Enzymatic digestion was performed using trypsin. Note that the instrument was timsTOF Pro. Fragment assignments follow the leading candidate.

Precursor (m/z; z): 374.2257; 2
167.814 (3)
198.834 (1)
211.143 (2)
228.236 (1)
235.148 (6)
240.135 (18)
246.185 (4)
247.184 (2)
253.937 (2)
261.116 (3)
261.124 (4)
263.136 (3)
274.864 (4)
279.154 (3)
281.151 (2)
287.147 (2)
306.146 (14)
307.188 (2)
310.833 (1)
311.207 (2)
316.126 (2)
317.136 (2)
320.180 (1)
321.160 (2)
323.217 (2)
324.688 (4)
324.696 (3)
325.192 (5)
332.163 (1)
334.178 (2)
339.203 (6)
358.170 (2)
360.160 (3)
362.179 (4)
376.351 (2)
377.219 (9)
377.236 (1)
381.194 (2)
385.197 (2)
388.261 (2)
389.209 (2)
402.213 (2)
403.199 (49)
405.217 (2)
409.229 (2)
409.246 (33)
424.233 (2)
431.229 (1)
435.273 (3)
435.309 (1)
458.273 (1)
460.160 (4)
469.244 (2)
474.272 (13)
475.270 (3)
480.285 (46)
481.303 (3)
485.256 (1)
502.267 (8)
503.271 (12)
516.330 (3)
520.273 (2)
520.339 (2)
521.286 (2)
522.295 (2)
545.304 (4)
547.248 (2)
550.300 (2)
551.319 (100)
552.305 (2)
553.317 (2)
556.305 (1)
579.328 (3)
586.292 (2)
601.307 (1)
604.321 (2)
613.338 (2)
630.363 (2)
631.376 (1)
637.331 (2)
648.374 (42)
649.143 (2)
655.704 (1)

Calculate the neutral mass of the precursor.
746.437 Da [(m/z − 1.00728) × 2].

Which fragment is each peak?
240.135 internal-PAA, 246.185 y2, 306.146 internal-AAY, 311.207 a4, 324.688 y6^2+, 334.178 internal-AYV, 339.203 b4, 403.199 internal-PAAY, 405.217 internal-AAYV, 409.246 y3, 474.272 a5, 480.285 y4, 502.267 b5, 551.319 y5, 648.374 y6

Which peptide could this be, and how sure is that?
#1 VPAAYVK 95%

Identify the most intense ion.
The identity of the m/z 551.319 peak is y5: the last 5 residues (AAYVK), charge 1+.

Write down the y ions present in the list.
y2, y3, y4, y5 and y6.

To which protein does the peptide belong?
Spectrin alpha chain, non-erythrocytic 1 (SPTAN1, Q13813), residues 1016 to 1022.